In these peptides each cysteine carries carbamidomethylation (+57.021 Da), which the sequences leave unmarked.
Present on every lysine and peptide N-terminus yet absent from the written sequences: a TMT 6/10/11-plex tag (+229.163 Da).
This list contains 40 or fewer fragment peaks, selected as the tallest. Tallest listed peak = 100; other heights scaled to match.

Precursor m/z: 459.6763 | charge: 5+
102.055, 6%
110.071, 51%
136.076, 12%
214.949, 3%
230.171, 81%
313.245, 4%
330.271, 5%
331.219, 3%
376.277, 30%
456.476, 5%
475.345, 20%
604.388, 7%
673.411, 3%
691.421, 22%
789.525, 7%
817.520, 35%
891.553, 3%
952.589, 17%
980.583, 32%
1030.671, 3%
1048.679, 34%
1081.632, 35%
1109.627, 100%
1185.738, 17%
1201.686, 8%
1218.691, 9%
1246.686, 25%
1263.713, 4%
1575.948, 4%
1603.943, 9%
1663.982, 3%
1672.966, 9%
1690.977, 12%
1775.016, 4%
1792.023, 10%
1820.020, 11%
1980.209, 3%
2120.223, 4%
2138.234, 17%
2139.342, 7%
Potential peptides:
#1 TEKYEHKSEVK | 0.99
PTMs: only the fixed ones | Matched intensity: 89% | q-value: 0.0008 | Protein: Nucleolar protein 58 (NOP58, Q9Y2X3) | Neutral mass: 2293.345 Da | Stretches of unproven order: E2-K3
Marked peaks:
102.055, 6% <imm(E)>
110.071, 51% <imm(H)>
136.076, 12% <imm(Y)>
214.949, 3% <n/a>
230.171, 81% <whole tag>
313.245, 4% <n/a>
330.271, 5% <n/a>
331.219, 3% <b1>
376.277, 30% <y1>
456.476, 5% <n/a>
475.345, 20% <y2>
604.388, 7% <y3>
673.411, 3% <y4-H2O>
691.421, 22% <y4>
789.525, 7% <a3>
817.520, 35% <b3>
891.553, 3% <n/a>
952.589, 17% <a4>
980.583, 32% <b4>
1030.671, 3% <y5-H2O>
1048.679, 34% <y5>
1081.632, 35% <a5>
1109.627, 100% <b5>
1185.738, 17% <y6>
1201.686, 8% <n/a>
1218.691, 9% <a6>
1246.686, 25% <b6>
1263.713, 4% <n/a>
1575.948, 4% <a7>
1603.943, 9% <b7>
1663.982, 3% <n/a>
1672.966, 9% <b8-H2O>
1690.977, 12% <b8>
1775.016, 4% <n/a>
1792.023, 10% <a9>
1820.020, 11% <b9>
1980.209, 3% <n/a>
2120.223, 4% <n/a>
2138.234, 17% <n/a>
2139.342, 7% <n/a>

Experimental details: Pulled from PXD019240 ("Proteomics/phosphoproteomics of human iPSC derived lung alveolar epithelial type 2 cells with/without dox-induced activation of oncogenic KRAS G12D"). The biological material was derived from Homo sapiens. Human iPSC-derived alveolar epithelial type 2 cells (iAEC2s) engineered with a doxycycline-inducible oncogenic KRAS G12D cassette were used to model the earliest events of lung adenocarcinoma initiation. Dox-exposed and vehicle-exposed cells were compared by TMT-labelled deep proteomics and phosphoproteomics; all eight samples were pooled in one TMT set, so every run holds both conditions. The enzyme used for digestion was trypsin. MS used: Q Exactive HF-X. Fragment peaks have been charge-reduced to 1+ wherever their charge could be determined.